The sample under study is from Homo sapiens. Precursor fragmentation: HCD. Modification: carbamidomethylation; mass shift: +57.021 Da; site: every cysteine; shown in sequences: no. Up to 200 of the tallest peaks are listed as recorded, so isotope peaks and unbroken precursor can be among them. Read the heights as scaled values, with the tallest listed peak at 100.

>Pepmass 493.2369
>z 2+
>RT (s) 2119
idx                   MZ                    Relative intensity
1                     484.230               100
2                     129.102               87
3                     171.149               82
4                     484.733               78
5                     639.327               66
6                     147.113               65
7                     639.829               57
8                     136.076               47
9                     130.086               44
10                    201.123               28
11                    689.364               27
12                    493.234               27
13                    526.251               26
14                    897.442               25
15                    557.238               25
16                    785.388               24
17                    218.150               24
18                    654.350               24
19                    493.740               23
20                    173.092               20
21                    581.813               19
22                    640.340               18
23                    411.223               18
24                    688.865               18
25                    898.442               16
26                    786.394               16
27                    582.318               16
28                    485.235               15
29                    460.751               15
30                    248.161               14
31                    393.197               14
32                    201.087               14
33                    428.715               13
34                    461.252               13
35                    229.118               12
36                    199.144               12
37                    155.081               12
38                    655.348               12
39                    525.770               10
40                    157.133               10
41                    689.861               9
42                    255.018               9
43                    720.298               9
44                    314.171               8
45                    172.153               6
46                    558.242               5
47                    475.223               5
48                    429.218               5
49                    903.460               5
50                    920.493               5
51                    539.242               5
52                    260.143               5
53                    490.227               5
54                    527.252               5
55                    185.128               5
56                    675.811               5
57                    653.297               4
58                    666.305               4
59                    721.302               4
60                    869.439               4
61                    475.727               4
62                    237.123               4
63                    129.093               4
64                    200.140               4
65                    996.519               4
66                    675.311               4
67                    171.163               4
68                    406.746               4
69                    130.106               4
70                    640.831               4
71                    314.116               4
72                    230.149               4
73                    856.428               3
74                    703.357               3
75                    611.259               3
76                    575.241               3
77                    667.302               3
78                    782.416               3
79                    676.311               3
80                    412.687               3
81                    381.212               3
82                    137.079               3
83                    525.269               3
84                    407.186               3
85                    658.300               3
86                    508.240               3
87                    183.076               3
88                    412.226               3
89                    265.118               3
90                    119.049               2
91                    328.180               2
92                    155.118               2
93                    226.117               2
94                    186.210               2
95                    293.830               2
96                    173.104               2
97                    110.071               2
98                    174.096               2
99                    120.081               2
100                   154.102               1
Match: EAMKDYTK
Confidence: 99%
Not ruled out: none found
Modifications: none
Elemental formula: C42H68N10O15S
Theoretical neutral mass: 984.4586 Da
Intensity explained: 55%
Bond coverage: 7 of 7
Protein match: Stress-induced-phosphoprotein 1 (STIP1, P31948)
Location: 439-446
Protein's organism: Homo sapiens
Precursor neutral mass: 984.459 Da
Order taken from the database: none
Ions assigned: 147.113 -> y1 | 248.161 -> y2 | 411.223 -> y3 | 526.251 -> y4 | 654.350 -> y5 | 785.388 -> y6 | 393.197 -> y6²⁺ | 856.428 -> y7 | 428.715 -> y7²⁺ | 201.087 -> b2 | 129.102 -> y1-H2O | 130.086 -> y1-NH3 | 230.149 -> y2-H2O | 508.240 -> y4-H2O | 183.076 -> b2-H2O | 314.116 -> b3-H2O | 557.238 -> b5-H2O | 720.298 -> b6-H2O | 173.092 -> a2 | 484.230 -> parent-H2O²⁺ | 493.234 -> parent²⁺ | 237.123 -> YT-CO internal | 260.143 -> MK internal | 265.118 -> YT internal | 136.076 -> imm(Y) | 130.106 -> y1-H2O+i | 137.079 -> imm(Y)+i | 174.096 -> a2+i | 412.226 -> y3+i | 429.218 -> y7²⁺+i | 484.733 -> parent-H2O²⁺+i | 485.235 -> parent-H2O²⁺+2i | 493.740 -> parent²⁺+i | 527.252 -> y4+i | 558.242 -> b5-H2O+i | 655.348 -> y5+i | 721.302 -> b6-H2O+i | 786.394 -> y6+i